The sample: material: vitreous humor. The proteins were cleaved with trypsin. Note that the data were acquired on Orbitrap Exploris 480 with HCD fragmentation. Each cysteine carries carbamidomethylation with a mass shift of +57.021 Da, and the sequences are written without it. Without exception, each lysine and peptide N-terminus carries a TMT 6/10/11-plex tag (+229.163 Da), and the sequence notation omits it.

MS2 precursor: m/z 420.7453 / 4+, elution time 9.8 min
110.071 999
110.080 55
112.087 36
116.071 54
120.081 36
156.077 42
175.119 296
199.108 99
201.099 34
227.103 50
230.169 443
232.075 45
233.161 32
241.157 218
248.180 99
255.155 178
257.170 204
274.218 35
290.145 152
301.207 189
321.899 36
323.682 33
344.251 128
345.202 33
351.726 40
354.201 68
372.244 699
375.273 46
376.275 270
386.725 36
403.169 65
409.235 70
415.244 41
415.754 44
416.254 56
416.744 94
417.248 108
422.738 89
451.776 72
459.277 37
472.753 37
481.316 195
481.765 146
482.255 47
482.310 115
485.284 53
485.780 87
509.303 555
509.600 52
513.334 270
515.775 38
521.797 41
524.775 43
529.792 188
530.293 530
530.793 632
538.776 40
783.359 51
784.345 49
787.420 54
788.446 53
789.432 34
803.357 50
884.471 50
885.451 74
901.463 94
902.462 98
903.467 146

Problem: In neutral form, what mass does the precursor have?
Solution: Using (m/z − 1.00728) × 4, the mass is 1678.952 Da.

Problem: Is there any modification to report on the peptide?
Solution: No, none.

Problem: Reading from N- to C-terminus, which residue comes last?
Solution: R = arginine.

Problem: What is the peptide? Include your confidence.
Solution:
* AAHIPENAKDR - secure

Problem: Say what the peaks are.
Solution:
- y1+, 175.119
- y2+, 290.145
- y5++, 416.744
- y7++, 529.792
- b1+, 301.207
- b2+, 372.244
- b3+, 509.303
- b3++, 255.155
- b7++, 481.765
- a2+, 344.251
- int. PE-CO, 199.108
- int. PE, 227.103
- int. PENAKD, 884.471
- imm. H, 110.071
- imm. R-NH3, 112.087
- tag ion, 230.169